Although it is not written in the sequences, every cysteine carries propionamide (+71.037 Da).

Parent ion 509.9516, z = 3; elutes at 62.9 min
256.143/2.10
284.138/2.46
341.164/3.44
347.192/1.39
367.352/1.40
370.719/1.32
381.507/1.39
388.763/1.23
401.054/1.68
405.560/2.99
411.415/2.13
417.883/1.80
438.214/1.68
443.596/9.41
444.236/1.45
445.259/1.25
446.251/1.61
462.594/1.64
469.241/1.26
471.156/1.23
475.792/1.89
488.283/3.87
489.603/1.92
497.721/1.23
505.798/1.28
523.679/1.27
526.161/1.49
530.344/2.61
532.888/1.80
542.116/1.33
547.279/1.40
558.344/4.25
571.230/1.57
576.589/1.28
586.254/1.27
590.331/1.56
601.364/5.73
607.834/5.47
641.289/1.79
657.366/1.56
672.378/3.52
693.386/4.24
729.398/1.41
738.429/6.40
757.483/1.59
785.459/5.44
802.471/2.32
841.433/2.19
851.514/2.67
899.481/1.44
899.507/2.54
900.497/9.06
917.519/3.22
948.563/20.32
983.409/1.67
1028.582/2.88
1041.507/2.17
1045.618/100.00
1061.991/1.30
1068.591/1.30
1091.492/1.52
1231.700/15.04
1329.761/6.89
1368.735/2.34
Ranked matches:
1) AAGPWPPLHININK [confident, 99%]
Modified residues: none | Molecular formula: C72H110N20O17 | Calculated mass: 1526.8358 Da | Explained intensity: 64% | Source protein: Band 4.1-like protein 4B (EPB41L4B, Q9H329) | Species: Homo sapiens | Observed mass: 1526.833 Da
Annotation:
1045.618  y9
948.563  y8
1231.700  y10
738.429  y6
601.364  y5
607.834  y10-NH3++
558.344  int(PPLHI)
693.386  y12++
488.283  y4
341.164  int(GPW)
1028.582  y9-NH3
851.514  y7
284.138  int(PW)
1368.735  y12-NH3
256.143  int(PW-CO)
438.214  int(GPWP)
462.594  y12+++
445.259  int(PPLH)

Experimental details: The material is from Homo sapiens. The sample: material: cerebral cortex; clinical group: chronic traumatic encephalopathy; extract: sarkosyl-insoluble fraction. Proteolysis was carried out with trypsin. Acquired on timsTOF Pro.